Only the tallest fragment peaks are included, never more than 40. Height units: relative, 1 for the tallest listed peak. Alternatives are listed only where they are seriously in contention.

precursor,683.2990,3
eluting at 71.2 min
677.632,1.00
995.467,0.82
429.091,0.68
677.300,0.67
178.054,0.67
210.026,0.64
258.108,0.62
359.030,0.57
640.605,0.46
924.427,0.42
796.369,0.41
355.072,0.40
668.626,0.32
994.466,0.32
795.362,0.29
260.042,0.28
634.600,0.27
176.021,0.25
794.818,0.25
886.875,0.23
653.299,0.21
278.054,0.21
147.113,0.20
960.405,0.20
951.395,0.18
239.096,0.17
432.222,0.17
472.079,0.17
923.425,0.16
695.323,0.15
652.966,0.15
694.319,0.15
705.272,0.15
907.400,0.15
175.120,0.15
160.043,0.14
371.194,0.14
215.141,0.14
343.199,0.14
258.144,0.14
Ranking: unidentified

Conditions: Proteolysis: trypsin. Measurements were performed with Q Exactive as the instrument.